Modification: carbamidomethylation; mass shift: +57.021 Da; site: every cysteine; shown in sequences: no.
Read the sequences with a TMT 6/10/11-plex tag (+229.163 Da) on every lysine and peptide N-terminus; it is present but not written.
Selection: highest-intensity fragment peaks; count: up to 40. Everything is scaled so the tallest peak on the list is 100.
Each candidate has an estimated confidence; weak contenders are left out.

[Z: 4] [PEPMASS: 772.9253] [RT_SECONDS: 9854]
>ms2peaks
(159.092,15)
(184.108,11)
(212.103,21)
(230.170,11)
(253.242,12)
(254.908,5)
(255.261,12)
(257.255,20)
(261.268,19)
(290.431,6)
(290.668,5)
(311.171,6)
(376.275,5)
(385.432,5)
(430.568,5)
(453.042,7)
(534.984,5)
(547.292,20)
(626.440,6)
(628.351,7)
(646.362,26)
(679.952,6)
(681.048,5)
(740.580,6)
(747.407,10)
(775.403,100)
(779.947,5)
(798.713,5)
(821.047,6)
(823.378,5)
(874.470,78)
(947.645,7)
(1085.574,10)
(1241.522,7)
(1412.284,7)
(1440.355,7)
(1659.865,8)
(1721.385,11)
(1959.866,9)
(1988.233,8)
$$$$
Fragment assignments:
| m/z | ion |
|---|---|
| 376.275 | y1 |
| 547.292 | b3 |
| 646.362 | b4 |
| 775.403 | b5 |
| 874.470 | b6 |
| 1085.574 | b8 |
| 628.351 | b4-18 |
| 747.407 | a5 |
| 184.108 | int. PN-28 |
| 212.103 | int. PN |
| 311.171 | int. VPN |
| 159.092 | imm W |
| 230.170 | intact tag |
Assignment: ETSVEVPNVSWDDVGGLENVKK 90%
Modified residues: only the fixed ones
Elemental formula: C128[13C]12H225N30[15N]3O44
Calculated mass: 3087.6697 Da
Cleavages seen: 6 of 21
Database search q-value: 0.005
Protein: Transitional endoplasmic reticulum ATPase (MGAL_10B073396, A0A8B6DJV9)
Residues: 407-428
Taxon: Mytilus galloprovincialis

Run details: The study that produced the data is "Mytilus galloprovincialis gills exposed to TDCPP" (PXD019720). Derived from Mytilus galloprovincialis. Sample conditions: run type: fraction series; material: gills; mixed conditions: control, solvent control (acetone) and TDCPP 10 µg/L at 7 and 28 days; extract: high pH reversed-phase peptide fraction; fraction: fraction 4. The digest was prepared with trypsin. The instrument in this experiment was LTQ Orbitrap Elite.